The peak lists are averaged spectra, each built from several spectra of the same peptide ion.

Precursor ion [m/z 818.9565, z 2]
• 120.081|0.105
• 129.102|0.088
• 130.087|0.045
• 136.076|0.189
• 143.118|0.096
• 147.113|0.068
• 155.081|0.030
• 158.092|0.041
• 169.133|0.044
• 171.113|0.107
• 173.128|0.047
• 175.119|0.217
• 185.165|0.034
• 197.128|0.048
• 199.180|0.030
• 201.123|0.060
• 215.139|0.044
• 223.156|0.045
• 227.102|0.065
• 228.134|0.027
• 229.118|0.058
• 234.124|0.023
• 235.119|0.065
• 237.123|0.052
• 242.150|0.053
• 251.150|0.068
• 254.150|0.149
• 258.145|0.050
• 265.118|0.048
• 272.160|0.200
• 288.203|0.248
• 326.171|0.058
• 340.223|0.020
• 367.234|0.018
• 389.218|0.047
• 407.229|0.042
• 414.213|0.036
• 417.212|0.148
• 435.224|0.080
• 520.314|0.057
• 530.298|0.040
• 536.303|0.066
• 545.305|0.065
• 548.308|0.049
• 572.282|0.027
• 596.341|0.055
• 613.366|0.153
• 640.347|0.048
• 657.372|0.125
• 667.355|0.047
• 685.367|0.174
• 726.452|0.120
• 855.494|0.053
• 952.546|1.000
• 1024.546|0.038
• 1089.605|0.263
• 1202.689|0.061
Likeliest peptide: GLTYLHPEIPVEIR (confidence 99%)
PTMs: none | Calculated mass: 1635.8984 Da | Protein's organism: Escherichia coli | Residues the ladder does not order: G1-L2, P10-E12
Fragment ions:
ion	m/z
y1	175.119
y2	288.203
y5	613.366
y6	726.452
y7	855.494
y8	952.546
y9	1089.605
y9++	545.305
y10	1202.689
b2	171.113
b3	272.160
b4	435.224
b5	548.308
b6	685.367
b9	1024.546
y1-NH3	158.092
y5-NH3	596.341
y9-H2O++	536.303
b3-H2O	254.150
b4-H2O	417.212
b5-H2O	530.298
b6-H2O	667.355
a2	143.118
a4	407.229
a5	520.314
a6	657.372
int(PV-CO)	169.133
int(PV)	197.128
int(VE-CO)	201.123
int(LT)	215.139
int(LH-CO)	223.156
int(PE)	227.102
int(VE)	229.118
int(HP)	235.119
int(TY-CO)	237.123
int(LH)	251.150
int(TY)	265.118
int(PVE)	326.171
int(YLH)	414.213
Imm-Y	136.076

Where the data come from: The analysed material came from Escherichia coli. Fragmentation: HCD.